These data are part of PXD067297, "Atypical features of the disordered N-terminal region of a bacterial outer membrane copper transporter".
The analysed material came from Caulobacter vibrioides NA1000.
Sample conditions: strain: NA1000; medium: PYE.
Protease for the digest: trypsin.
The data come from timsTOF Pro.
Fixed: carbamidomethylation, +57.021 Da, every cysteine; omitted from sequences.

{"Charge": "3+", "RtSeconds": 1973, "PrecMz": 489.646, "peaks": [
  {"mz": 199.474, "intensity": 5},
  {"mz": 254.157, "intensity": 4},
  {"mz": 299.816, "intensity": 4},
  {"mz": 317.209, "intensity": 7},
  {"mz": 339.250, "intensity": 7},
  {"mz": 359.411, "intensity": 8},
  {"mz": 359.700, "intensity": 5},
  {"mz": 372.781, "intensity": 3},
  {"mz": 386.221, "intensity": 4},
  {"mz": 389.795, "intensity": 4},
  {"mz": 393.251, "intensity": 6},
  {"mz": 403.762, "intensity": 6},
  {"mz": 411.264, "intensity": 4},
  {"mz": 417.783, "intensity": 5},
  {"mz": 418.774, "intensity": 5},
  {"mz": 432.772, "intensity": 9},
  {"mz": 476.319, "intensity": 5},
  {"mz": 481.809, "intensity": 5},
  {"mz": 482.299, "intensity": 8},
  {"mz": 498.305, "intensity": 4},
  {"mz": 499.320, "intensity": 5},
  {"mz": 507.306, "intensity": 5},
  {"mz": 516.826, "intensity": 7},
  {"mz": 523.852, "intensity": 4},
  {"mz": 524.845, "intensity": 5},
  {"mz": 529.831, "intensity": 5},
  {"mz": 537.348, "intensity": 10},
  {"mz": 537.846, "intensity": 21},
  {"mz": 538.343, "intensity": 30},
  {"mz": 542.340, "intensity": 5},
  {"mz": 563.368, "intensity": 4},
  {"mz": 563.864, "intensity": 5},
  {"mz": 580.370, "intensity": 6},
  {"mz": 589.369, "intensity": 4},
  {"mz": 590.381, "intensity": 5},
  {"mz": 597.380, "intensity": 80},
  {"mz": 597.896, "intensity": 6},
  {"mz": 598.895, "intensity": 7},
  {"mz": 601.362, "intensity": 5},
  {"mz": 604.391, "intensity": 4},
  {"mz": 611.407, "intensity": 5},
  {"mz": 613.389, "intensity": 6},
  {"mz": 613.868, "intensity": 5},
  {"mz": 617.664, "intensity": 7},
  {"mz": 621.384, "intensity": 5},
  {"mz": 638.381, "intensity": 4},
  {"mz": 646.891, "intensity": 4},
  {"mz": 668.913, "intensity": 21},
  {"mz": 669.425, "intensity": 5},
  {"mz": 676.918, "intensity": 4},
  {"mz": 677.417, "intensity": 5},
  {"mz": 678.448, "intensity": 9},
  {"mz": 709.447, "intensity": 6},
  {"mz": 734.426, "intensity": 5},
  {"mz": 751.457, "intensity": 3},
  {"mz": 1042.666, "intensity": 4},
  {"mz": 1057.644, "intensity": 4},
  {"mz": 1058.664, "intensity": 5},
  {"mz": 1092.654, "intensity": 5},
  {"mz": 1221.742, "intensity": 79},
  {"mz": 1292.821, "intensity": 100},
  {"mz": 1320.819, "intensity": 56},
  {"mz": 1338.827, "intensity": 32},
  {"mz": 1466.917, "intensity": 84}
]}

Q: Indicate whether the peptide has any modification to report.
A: No modifications to list.

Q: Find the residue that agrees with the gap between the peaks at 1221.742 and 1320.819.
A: A difference of 99.077 is observed; it matches valine (V), residue mass 99.068.

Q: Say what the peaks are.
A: 393.251 y3 +FVK, 563.368 y9^2, 677.417 y11^2 +ID, 498.305 b4, 432.772 b7^2 +PIR, 537.846 b9^2 +PL, 1221.742 b10 +F, 1320.819 b11 +V, 668.913 y11-NH3^2, 1057.644 b9-NH3, 1292.821 a11, 1466.917 parent, 563.864 y9^2 13C

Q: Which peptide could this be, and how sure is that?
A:
  LIDRPIRPLFVK, probability 99%

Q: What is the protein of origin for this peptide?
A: Polyribonucleotide nucleotidyltransferase (pnp, B8GWZ0), residues 94 to 105.

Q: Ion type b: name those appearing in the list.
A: b4, b7, b9, b10 and b11.

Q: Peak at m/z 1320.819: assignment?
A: You are looking at b11 at m/z 1320.819, which corresponds to the first 11 residues (LIDRPIRPLFV), charge 1+.

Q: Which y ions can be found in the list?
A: y3, y9 and y11.